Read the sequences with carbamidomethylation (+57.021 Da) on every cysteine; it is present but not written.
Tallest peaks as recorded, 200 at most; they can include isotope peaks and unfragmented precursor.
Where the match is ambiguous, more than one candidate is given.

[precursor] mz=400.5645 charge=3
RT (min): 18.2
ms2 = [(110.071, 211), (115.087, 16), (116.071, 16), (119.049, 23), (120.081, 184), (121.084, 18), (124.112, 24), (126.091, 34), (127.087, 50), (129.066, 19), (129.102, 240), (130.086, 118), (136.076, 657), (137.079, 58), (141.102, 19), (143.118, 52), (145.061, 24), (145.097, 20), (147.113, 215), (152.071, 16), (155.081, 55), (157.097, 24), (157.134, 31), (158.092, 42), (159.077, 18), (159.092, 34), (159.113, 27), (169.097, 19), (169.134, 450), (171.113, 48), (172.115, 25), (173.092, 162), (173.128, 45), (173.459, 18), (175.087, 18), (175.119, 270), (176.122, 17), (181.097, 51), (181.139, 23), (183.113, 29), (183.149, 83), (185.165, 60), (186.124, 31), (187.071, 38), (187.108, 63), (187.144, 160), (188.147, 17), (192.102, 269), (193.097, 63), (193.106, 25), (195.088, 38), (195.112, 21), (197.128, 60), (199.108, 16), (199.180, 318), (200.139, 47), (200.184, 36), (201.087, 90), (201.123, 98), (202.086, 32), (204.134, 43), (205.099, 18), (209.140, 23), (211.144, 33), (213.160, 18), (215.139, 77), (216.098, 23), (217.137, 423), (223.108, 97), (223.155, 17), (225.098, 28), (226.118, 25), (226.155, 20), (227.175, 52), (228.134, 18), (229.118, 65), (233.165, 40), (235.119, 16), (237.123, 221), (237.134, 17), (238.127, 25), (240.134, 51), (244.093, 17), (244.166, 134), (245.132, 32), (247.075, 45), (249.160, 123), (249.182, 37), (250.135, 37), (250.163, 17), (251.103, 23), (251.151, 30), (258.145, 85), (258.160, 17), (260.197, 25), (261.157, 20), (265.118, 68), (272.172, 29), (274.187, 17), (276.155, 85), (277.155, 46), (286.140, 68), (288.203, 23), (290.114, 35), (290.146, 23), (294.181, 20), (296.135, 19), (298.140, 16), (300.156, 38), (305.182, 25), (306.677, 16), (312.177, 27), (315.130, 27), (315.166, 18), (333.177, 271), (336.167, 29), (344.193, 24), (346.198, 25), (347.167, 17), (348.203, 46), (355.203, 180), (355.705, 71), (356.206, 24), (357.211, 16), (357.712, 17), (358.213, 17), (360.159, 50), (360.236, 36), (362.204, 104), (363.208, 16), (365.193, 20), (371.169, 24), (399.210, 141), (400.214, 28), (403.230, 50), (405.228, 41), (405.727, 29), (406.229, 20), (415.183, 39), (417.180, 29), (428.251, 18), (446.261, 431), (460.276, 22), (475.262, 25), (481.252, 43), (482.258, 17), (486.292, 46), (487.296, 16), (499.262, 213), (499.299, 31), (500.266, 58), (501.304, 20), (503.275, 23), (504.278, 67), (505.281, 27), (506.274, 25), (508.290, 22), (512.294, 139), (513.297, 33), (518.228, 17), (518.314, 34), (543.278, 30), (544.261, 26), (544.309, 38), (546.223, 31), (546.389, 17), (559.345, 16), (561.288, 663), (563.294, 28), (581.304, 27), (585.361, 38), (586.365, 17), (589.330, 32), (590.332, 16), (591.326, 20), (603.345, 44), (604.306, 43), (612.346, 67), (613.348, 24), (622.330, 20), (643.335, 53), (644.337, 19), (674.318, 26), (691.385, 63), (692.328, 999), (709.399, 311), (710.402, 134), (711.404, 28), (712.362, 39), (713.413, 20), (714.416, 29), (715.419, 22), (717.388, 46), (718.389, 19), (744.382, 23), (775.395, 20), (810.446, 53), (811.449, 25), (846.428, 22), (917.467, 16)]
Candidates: {"IIYTPLHGTGK": "very high"}
Mods: none
Elemental formula: C56H90N14O15
Precursor mass error: +0.6 ppm
Intensity explained: 29%
Backbone bonds with an ion: 9 of 10
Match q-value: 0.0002
Precursor neutral mass: 1198.672 Da
Order taken from the database: none
Labelled peaks: 110.071 Imm-H, 129.102 y1-H2O, 130.086 y1-NH3, 136.076 Imm-Y, 137.079 Imm-Y isotope, 147.113 y1, 173.092 y4-NH3++, 186.124 y2-H2O, 187.108 y2-NH3, 199.180 a2, 200.184 a2 isotope, 204.134 y2, 216.098 internal GTG, 227.175 b2, 250.135 y5++, 296.135 internal HGT, 305.182 y3, 306.677 y6++, 344.193 y4-H2O, 346.198 y7-H2O++, 348.203 internal PLH, 355.203 y7++, 355.705 y7++ isotope, 356.206 y7++ 2nd isotope, 362.204 y4, 363.208 y4 isotope, 481.252 y5-H2O, 482.258 y5-H2O isotope, 499.262 y5, 500.266 y5 isotope, 506.274 internal PLHGT, 563.294 internal PLHGTG, 612.346 y6, 613.348 y6 isotope, 691.385 y7-H2O, 709.399 y7, 710.402 y7 isotope, 711.404 y7 2nd isotope, 810.446 y8, 811.449 y8 isotope

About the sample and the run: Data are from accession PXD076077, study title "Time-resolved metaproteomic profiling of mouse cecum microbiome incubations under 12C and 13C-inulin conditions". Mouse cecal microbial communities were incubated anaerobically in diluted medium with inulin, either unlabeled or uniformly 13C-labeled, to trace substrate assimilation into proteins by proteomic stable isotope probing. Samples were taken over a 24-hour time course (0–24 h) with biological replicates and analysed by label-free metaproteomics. The proteins had been digested by trypsin. Mass spectrometer Orbitrap Fusion, fragmentation HCD.